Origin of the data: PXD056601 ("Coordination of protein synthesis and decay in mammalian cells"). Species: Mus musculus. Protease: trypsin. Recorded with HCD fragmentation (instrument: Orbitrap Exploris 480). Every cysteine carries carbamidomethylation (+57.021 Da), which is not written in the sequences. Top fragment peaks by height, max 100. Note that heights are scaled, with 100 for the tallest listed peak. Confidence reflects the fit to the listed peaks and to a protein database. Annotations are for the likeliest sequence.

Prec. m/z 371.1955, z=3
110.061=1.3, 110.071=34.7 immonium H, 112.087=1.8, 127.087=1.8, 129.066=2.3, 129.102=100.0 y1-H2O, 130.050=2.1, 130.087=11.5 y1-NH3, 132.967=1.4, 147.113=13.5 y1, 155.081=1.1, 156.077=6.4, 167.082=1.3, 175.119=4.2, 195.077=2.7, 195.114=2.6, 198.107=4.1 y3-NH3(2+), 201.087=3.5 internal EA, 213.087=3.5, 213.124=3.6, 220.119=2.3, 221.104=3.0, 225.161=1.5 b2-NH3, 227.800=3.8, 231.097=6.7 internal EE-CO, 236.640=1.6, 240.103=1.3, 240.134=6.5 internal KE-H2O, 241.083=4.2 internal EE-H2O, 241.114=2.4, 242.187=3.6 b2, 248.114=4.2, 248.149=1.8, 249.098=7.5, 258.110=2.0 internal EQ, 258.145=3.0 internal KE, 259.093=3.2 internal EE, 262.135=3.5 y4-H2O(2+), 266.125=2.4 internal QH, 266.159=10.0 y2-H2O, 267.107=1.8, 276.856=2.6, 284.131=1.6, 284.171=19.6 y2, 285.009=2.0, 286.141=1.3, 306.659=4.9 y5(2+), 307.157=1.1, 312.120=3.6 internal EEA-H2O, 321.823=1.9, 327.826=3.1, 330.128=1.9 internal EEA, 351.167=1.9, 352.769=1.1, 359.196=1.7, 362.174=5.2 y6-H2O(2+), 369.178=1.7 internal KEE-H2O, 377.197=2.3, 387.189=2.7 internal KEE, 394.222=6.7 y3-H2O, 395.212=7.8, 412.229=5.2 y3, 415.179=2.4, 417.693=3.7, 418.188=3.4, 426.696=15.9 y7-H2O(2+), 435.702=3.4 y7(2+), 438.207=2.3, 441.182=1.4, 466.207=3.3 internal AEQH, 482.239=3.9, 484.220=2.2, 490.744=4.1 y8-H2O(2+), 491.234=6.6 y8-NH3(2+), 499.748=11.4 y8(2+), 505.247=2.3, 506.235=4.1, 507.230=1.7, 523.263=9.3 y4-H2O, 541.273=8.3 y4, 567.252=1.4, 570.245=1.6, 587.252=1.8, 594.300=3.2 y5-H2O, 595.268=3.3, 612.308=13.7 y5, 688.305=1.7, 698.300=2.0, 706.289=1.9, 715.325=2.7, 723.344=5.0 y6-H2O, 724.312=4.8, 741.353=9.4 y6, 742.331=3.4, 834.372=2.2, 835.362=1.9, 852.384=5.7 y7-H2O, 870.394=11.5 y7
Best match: LKEEAEQHK
Est. probability: 99%
Modified residues: none; Calculated monoisotopic mass: 1110.5669 Da; Bond coverage: 8 of 8; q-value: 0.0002; Organism: Mus musculus; Neutral mass: 1110.565 Da; Stretches of unproven order: none